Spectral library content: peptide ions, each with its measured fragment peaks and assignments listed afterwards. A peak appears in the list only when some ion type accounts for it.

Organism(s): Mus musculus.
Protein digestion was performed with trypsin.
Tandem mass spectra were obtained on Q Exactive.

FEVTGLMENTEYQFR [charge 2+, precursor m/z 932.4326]
[201.12,53] "int(VT)",
[249.12,498] "a2",
[272.16,57] "int(TGL)",
[277.12,805] "b2",
[322.19,58] "y2",
[613.31,274] "y4",
[742.35,150] "y5",
[843.40,253] "y6",
[940.41,69] "y7-NH3",
[957.44,474] "y7",
[1086.49,817] "y8",
[1217.53,1000] "y9",
[1330.61,167] "y10",
[1387.63,733] "y11",
[1488.68,435] "y12",
[1489.68,440] "y12 isotope",
[1587.74,91] "y13",
[1588.75,137] "y13 isotope"
Confidence: high

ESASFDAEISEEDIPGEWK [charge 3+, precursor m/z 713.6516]
[131.08,34] "int(SA-CO)",
[155.08,66] "int(PG)",
[159.08,48] "int(SA)",
[189.09,81] "a2",
[201.12,50] "int(IS)",
[217.08,139] "b2",
[243.13,40] "int(EI)",
[245.07,40] "int(ED)",
[284.12,286] "int(PGE)",
[308.66,147] "y5++",
[316.11,54] "int(DAE)",
[333.19,162] "y2",
[470.20,60] "int(PGEW)",
[519.26,133] "y4",
[616.31,1000] "y5",
[690.28,54] "b7-H2O",
[729.39,205] "y6",
[837.33,70] "b8",
[844.42,201] "y7",
[973.46,240] "y8",
[1102.51,62] "y9",
[1189.54,178] "y10"
Confidence: high